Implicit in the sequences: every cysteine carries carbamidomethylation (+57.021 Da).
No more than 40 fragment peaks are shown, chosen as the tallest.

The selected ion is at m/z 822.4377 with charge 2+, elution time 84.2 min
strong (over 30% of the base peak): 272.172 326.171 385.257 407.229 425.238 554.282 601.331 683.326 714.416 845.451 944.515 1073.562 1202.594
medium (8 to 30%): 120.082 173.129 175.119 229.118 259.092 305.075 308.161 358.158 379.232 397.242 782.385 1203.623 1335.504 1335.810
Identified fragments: y1 +R 175.119, y2 +P 272.172, y3 +I 385.257, y5 +TD 601.331, y6 +L 714.416, y7 +M 845.451, y8 +V 944.515, y9 +E 1073.562, y10 +E 1202.594, b3-NH3 326.171, b4-NH3 425.238, b5-NH3 554.282, b6-NH3 683.326, b7-NH3 782.385, internal VE 229.118, internal EE 259.092, internal VEE 358.158
Assignment: QITVEEVMLTDIPR (prob. 99%)
Calculated monoisotopic mass: 1642.8600 Da | Matched intensity: 82% | Cleavages seen: 9 of 13 | Protein match: Cyclic di-AMP receptor B (darB, O31698) | Residues: 83-96 | Taxon: Bacillus subtilis | Measured neutral mass: 1642.861 Da | Termini: one end was not made by the enzyme | Order not shown by the fragments: Q1-V4, T10-D11

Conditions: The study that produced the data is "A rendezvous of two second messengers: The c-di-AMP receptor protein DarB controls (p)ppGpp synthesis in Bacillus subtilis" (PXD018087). Sample origin: Bacillus subtilis subsp. subtilis str. 168. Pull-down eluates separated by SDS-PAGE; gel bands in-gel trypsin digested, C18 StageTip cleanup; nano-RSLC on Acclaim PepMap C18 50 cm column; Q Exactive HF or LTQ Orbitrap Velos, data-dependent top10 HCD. Recorded for this sample: strain: 168; material: affinity pull-down eluate; extract: SDS-PAGE gel band, in-gel trypsin digest. The digest was prepared with trypsin. How were the ions fragmented? By HCD.